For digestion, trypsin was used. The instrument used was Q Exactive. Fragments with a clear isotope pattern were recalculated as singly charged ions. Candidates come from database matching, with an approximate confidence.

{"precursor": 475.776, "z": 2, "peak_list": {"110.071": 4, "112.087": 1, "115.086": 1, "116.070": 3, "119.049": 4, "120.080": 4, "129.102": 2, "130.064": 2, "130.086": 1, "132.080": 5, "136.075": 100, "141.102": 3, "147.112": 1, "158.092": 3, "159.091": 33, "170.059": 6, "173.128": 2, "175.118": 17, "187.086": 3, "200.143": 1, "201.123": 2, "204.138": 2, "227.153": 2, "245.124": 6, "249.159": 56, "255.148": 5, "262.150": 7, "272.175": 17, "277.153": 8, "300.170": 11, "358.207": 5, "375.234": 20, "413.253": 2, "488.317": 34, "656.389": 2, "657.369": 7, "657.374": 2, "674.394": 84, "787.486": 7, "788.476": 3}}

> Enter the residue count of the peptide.
Number of residues: 7.

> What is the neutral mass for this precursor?
First m/z − 1.00728, then × 2: 949.537 Da.

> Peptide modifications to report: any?
No, none.

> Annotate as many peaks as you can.
y1+ +R 175.118 | y2+ +S 262.150 | y3+ +L 375.234 | y4+ +I 488.317 | y5+ +W 674.394 | y6+ +L 787.486 | b2+ +YL 277.153 | y1-NH3+ 158.092 | y2-NH3+ 245.124 | y3-NH3+ 358.207 | y5-H2O+ 656.389 | y5-NH3+ 657.374 | a2+ 249.159 | internal-LS-CO 173.128 | internal-LS 201.123 | internal-LW-CO 272.175 | internal-LW 300.170 | internal-LWI 413.253 | immonium R-NH3 112.087 | immonium Y 136.075 | immonium W 159.091

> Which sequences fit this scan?
YLWILSR, fairly confident; alternatively YIWLISR, doubtful
I/L variants: identical fragment masses.